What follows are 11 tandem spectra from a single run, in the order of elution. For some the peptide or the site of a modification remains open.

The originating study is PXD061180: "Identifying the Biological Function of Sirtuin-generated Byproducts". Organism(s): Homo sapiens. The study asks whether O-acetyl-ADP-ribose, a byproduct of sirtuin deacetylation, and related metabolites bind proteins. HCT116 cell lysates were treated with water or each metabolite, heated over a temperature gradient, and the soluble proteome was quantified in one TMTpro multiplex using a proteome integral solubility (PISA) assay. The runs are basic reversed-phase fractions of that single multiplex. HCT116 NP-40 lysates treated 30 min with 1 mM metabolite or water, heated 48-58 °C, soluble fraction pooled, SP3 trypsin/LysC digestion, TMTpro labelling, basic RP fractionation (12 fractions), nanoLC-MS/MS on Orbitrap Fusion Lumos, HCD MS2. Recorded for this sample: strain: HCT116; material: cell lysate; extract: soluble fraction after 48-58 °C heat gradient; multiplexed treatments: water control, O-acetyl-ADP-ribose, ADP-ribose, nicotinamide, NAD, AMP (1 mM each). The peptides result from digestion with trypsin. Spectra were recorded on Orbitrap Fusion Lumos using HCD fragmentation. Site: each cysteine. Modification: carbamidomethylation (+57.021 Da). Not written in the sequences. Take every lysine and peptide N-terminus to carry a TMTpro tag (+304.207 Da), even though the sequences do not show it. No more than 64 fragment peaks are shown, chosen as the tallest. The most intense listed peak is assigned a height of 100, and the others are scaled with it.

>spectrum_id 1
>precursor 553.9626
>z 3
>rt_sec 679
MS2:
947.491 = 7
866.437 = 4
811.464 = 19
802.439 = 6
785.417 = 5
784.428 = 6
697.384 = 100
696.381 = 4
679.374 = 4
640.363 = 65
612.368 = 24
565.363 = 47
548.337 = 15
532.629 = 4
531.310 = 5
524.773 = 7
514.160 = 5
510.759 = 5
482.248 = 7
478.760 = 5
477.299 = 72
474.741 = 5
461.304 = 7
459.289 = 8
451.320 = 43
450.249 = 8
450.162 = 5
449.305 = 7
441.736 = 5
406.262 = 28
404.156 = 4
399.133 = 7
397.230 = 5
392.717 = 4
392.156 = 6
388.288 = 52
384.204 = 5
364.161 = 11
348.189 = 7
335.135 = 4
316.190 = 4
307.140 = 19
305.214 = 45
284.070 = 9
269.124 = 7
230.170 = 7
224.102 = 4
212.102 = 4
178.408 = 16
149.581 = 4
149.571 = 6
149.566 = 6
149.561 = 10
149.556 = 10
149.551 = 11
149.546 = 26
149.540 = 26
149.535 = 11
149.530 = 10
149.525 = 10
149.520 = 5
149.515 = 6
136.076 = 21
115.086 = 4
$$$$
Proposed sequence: TAYGPN(-nh3)GM(ox)NK
P(correct): 0.45
Also possible: TAYGPNGM(ox)N(-nh3)K 0.30
The fragments leave the site open.
Annotation, assuming the first:
mz,ion
697.384,b4
477.299,b2
640.363,b3
565.363,y2
305.214,tag ion
451.320,y1
406.262,b1
612.368,a3
136.076,immonium Y
548.337,y2-NH3
459.289,b2-H2O
450.249,y6-CH4SO++
449.305,a2
399.133,internal PN(-nh3)GM(ox)
482.248,y6++
348.189,y3-NH3++
802.439,y5-CH4SO
510.759,y7++
478.760,y7-CH4SO++
679.374,b4-H2O
866.437,y5
532.629,p-CH4SO+++

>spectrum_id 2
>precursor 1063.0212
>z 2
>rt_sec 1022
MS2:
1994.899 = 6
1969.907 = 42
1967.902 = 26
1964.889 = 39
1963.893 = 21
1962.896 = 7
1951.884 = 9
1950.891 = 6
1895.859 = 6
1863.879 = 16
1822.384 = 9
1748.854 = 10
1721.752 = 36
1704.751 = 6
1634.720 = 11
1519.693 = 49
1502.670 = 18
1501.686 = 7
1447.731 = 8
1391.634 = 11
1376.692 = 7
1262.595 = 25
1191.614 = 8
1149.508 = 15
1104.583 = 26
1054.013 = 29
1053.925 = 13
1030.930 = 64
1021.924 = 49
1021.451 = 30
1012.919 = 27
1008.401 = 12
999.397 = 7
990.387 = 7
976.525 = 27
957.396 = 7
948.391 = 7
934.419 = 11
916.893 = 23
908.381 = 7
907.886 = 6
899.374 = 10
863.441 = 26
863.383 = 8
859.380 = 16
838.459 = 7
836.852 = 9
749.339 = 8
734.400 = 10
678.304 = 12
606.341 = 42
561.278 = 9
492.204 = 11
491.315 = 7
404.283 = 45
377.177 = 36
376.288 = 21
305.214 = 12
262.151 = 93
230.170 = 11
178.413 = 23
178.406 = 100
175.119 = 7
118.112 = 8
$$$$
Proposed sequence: VSDQELQSANASVDDSR
P(correct): 0.99
PTMs: only the fixed ones
Annotation:
mz,ion
262.151,y2
1519.693,y14
404.283,b1
606.341,b3
1721.752,y16
377.177,y3
1021.451,y10
1054.013,p-H2O++
976.525,b6
863.441,b5
1104.583,b7
1262.595,y12
376.288,a1
1502.670,y14-NH3
1863.879,b15
1149.508,y11
305.214,tag ion
678.304,y6
492.204,y4
934.419,y9
1634.720,y15
1391.634,y13
734.400,b4
1748.854,b14
749.339,y7
863.383,y8
1447.731,b11
1191.614,b8
1376.692,b10
1501.686,y14-H2O
175.119,y1
491.315,b2

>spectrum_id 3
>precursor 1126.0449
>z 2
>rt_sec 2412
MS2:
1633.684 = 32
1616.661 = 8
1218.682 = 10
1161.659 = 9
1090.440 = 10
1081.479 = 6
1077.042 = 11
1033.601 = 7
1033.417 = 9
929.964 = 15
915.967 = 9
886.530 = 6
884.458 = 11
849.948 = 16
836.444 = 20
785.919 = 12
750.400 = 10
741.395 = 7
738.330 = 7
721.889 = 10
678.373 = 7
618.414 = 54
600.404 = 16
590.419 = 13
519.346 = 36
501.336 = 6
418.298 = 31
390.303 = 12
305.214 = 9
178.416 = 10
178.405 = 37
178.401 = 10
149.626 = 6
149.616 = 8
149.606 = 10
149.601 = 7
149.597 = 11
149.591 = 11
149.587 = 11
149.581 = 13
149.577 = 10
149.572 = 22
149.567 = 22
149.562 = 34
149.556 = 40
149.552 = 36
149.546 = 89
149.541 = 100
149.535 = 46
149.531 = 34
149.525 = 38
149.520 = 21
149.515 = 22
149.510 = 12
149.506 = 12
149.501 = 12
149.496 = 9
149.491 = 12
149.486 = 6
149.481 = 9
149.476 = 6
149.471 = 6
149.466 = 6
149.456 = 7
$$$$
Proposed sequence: ITVPGNFQGHSGAQCITC
P(correct): 0.99
PTMs: only the fixed ones
Annotation:
mz,ion
618.414,b3
519.346,b2
1633.684,y15
418.298,b1
600.404,b3-H2O
849.948,b14++
929.964,b15++
590.419,a3
390.303,a1
785.919,b13++
1218.682,b9
1090.440,y10
721.889,b11++
750.400,b12++
1033.417,y9
1161.659,b8
305.214,tag ion
1616.661,y15-NH3
678.373,b10++
1033.601,b7
741.395,b12-H2O++
886.530,b6
501.336,b2-H2O

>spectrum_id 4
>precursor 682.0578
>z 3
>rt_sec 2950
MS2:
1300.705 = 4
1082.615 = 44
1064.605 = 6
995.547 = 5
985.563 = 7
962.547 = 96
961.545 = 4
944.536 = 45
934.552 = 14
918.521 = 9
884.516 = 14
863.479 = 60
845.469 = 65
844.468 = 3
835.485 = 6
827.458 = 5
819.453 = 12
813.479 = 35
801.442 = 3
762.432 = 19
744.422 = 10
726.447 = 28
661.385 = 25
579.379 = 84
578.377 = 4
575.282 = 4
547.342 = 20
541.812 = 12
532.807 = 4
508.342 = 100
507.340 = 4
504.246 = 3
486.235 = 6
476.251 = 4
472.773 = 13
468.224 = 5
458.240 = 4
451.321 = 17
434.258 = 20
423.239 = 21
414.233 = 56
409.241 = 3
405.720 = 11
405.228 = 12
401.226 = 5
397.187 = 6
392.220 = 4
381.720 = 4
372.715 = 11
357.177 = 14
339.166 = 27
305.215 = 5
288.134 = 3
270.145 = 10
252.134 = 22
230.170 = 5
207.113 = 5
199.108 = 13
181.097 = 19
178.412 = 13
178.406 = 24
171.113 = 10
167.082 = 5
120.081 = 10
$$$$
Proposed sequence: ELNTTVPTASFAGK
P(correct): 0.99
PTMs: only the fixed ones
Annotation:
mz,ion
508.342,y2
962.547,b6
579.379,y3
845.469,b5-H2O
863.479,b5
944.536,b6-H2O
1082.615,y8
813.479,y5
726.447,y4
661.385,b3
252.134,internal PTA-H2O
434.258,b1
547.342,b2
181.097,internal PT-H2O
762.432,b4
451.321,y1
884.516,y6
357.177,internal PTAS
934.552,a6
199.108,internal PT
541.812,y8++
270.145,internal PTA
120.081,immonium F
171.113,internal PT-CO
744.422,b4-H2O
985.563,y7
1064.605,y8-H2O
835.485,a5
305.215,tag ion
575.282,internal PTASFA
1300.705,b10-H2O
532.807,y8-H2O++
504.246,internal PTASF

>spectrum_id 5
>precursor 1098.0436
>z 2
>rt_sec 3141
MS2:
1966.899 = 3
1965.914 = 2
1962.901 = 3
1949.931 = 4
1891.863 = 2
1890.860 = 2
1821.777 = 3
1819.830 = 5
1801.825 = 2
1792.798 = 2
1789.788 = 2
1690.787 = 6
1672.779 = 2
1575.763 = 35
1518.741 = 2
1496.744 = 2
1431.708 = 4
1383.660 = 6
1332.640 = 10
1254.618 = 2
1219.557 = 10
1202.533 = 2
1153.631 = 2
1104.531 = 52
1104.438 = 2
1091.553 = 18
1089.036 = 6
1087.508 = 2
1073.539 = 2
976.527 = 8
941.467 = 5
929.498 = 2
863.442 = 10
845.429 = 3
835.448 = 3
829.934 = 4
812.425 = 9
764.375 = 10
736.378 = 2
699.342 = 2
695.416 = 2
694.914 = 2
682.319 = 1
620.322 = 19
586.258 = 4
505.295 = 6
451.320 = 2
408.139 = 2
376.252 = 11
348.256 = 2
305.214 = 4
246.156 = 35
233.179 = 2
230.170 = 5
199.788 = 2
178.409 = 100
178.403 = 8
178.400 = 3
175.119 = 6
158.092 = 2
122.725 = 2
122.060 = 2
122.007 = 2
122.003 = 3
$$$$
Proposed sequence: AEDGSVIDYELID(-h2o)QDAR
P(correct): 0.45
Also possible: AEDGSVIDYELIDQD(-h2o)AR 0.45
The fragments leave the site open.
Annotation, assuming the first:
mz,ion
1104.531,y9
1575.763,y14
246.156,y2
620.322,b3
1091.553,b8
376.252,b1
863.442,b6
764.375,b5
1219.557,y10
1332.640,y11
812.425,y7
976.527,b7
505.295,b2
1089.036,p-H2O++
1690.787,y15
1383.660,b10
175.119,y1
1819.830,y16
941.467,y8
1431.708,y12
586.258,y5
1949.931,b15
305.214,tag ion
835.448,a6
845.429,b6-H2O
736.378,a5
348.256,a1
699.342,y6
1518.741,y13
1254.618,b9
1202.533,y10-NH3
408.139,internal DYE
1801.825,y16-H2O
1672.779,y15-H2O
1496.744,b11
1087.508,y9-NH3
158.092,y1-NH3
1073.539,b8-H2O
682.319,y6-NH3

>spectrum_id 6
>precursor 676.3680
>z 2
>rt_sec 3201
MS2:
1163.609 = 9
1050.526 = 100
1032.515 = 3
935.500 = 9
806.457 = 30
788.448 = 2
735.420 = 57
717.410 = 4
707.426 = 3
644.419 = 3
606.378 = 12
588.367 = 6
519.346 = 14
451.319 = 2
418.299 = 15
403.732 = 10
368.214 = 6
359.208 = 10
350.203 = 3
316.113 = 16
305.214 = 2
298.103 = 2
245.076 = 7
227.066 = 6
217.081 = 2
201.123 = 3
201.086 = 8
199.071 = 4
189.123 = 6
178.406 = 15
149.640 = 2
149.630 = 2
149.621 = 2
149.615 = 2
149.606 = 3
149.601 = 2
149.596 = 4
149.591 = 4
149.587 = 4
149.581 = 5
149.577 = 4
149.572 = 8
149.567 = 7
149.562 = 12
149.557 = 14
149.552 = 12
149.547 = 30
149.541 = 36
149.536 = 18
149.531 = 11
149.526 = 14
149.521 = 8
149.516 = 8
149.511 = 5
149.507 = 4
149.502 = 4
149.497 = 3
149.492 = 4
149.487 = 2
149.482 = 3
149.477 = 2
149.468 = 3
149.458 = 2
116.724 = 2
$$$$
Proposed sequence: ITSEAEDLVA
P(correct): 0.99
PTMs: only the fixed ones
Annotation:
mz,ion
1050.526,b7
735.420,b4
806.457,b5
316.113,internal AED
418.299,b1
519.346,b2
606.378,b3
935.500,b6
1163.609,b8
201.086,internal EA
245.076,internal ED
189.123,y2
588.367,b3-H2O
227.066,internal ED-H2O
199.071,internal SE-H2O
717.410,b4-H2O
1032.515,b7-H2O
707.426,a4
217.081,internal SE
298.103,internal AED-H2O
788.448,b5-H2O
305.214,tag ion

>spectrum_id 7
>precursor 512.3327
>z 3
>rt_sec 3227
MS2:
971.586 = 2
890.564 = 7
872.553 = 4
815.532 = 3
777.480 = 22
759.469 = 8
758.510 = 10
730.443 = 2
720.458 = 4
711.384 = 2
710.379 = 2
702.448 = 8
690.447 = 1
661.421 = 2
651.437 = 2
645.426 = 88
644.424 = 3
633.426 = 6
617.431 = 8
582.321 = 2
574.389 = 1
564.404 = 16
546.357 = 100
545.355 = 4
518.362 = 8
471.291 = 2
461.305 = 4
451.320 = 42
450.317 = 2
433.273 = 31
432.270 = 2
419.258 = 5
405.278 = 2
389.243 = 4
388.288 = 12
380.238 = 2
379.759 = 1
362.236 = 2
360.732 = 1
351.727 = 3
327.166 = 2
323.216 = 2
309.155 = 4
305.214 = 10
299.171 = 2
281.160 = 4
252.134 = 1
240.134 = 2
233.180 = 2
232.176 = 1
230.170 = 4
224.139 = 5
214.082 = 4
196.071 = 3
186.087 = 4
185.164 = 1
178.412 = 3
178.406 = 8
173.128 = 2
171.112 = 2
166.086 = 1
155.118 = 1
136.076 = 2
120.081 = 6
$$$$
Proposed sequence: GALVLGS(-h2o)SLK
P(correct): 0.60
Also possible: GALVLGSS(-h2o)LK 0.30
The fragments leave the site open.
Annotation, assuming the first:
mz,ion
546.357,b3
645.426,b4
451.320,y1
433.273,b2
777.480,y5
564.404,y2
305.214,tag ion
758.510,b5
759.469,y5-H2O
617.431,a4
518.362,a3
702.448,y4-H2O
890.564,y6
633.426,y3-H2O
720.458,y4
872.553,y6-H2O
214.082,internal GS(-h2o)S
389.243,y5++
196.071,internal GS(-h2o)S-H2O
351.727,y4-H2O++
815.532,b6
362.236,b1
405.278,a2
651.437,y3
380.238,y5-H2O++
240.134,internal LGS(-h2o)
171.112,internal LG
327.166,internal LGS(-h2o)S
971.586,b8
360.732,y4++

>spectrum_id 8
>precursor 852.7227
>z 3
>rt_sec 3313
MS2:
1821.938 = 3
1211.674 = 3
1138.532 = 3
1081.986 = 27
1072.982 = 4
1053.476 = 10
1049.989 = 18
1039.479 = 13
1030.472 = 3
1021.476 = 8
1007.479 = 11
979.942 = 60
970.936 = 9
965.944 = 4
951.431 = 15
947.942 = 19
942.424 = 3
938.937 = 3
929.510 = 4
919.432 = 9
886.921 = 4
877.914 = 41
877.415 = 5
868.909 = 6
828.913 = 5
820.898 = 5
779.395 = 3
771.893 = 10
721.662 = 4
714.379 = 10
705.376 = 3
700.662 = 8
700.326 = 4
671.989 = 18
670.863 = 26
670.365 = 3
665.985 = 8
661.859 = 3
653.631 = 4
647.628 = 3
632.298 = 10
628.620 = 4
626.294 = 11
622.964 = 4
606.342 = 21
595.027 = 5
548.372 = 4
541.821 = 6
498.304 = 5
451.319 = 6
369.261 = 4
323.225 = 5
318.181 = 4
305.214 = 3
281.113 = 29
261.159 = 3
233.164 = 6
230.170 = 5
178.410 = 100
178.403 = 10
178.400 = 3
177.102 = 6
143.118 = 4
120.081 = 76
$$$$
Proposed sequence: KEESEESDDD(-h2o)M(ox)GFGLFD
P(correct): 0.40
Also possible: KEESEESDD(-h2o)DM(ox)GFGLFD 0.40
The fragments leave the site open.
Annotation, assuming the first:
mz,ion
120.081,immonium F
979.942,b12++
877.914,b10++
281.113,y2
1081.986,b14++
670.863,b6++
606.342,b5++
951.431,b11++
714.379,b7++
771.893,b8++
1053.476,b13++
970.936,b12-H2O++
868.909,b10-H2O++
233.164,internal LF-CO
541.821,b4++
498.304,b3++
820.898,b9-NH3++
318.181,internal FGL
1072.982,b14-H2O++
369.261,b1++
305.214,tag ion
261.159,internal LF
705.376,b7-H2O++
661.859,b6-H2O++
942.424,b11-H2O++
1211.674,b5
1138.532,b15++

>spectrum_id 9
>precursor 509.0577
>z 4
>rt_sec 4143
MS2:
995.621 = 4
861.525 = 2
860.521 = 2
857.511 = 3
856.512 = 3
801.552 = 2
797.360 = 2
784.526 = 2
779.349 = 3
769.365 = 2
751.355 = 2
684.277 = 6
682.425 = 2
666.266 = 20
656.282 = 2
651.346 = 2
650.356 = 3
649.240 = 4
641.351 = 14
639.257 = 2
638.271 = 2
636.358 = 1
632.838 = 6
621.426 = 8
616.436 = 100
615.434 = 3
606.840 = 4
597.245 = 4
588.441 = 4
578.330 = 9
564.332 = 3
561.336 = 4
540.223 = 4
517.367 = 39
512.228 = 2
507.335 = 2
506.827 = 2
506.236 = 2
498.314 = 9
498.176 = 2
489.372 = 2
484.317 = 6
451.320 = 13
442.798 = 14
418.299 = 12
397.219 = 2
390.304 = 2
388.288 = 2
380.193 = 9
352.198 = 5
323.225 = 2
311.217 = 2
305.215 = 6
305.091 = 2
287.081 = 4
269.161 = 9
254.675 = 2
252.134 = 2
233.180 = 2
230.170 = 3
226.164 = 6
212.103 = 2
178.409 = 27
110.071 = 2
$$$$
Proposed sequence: LVVPAT(-h2o)QCGSLIGK
P(correct): 0.85
PTMs: dehydration on T6
Annotation:
mz,ion
616.436,b3
517.367,b2
451.320,y1
418.299,b1
380.193,internal PAT(-h2o)Q
621.426,y3
226.164,y1++
305.215,tag ion
287.081,internal CGS-H2O
597.245,internal PAT(-h2o)QCG
540.223,internal PAT(-h2o)QC
995.621,b7
588.441,a3
305.091,internal CGS
252.134,internal PAT(-h2o)
212.103,internal T(-h2o)Q
784.526,b5
390.304,a1
311.217,y3++
254.675,y2++
489.372,a2

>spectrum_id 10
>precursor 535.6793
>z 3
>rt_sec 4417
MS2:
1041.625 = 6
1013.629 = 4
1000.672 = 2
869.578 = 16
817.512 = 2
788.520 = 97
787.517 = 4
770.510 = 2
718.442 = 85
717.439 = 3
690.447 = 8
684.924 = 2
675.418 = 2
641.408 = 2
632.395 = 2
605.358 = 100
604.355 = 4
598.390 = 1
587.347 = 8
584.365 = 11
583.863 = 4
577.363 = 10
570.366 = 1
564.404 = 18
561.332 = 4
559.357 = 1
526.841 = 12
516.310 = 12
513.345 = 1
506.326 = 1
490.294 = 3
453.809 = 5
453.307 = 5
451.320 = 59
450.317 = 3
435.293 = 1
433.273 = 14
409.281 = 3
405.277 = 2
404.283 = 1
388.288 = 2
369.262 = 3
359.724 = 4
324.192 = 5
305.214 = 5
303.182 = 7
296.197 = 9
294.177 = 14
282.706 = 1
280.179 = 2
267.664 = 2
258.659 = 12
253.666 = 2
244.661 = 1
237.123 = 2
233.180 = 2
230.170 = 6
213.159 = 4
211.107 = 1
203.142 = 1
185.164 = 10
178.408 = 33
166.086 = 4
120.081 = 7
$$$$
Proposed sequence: QTALVE(-h2o)LLK
P(correct): 0.90
PTMs: dehydration on E6
Annotation:
mz,ion
605.358,b3
788.520,y4
718.442,b4
451.320,y1
564.404,y2
869.578,y5-H2O
433.273,b1
516.310,b2-H2O
185.164,internal LV-CO
577.363,a3
690.447,a4
587.347,b3-H2O
1041.625,b7
305.214,tag ion
324.192,internal LVE(-h2o)
1013.629,a7
213.159,internal LV
1000.672,y6
770.510,y4-H2O
817.512,b5
405.277,a1
506.326,a2
282.706,y2++
211.107,internal VE(-h2o)
435.293,y5-H2O++

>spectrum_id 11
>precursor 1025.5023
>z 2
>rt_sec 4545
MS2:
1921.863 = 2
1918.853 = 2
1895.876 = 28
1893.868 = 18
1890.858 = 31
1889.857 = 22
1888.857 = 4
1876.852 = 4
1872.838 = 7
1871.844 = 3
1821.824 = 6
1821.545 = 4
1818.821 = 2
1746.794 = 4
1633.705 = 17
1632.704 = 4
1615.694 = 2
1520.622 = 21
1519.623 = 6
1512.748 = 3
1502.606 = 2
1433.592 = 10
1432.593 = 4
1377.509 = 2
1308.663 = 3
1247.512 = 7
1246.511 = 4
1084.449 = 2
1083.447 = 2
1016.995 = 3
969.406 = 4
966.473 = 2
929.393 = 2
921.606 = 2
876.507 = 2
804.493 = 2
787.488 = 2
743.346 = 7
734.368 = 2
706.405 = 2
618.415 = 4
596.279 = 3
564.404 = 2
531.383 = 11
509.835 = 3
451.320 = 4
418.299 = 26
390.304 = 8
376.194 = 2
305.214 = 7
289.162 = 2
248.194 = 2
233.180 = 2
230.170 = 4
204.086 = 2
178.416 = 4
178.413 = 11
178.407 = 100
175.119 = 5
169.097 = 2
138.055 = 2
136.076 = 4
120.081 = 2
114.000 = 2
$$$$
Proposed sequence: LISWYD(-h2o)NEFGYSNR
P(correct): 0.85
PTMs: dehydration on D6
Annotation:
mz,ion
418.299,b1
531.383,b2
390.304,a1
305.214,tag ion
743.346,y6
1519.623,y12
175.119,y1
618.415,b3
1632.704,y13
136.076,immonium Y
1246.511,y10
969.406,y8-NH3
1432.593,y11
596.279,y5
1016.995,p-NH3++
1084.449,y9 13C
1615.694,y13-NH3
1083.447,y9
804.493,b4
120.081,immonium F
1502.606,y12-NH3
289.162,y2
376.194,y3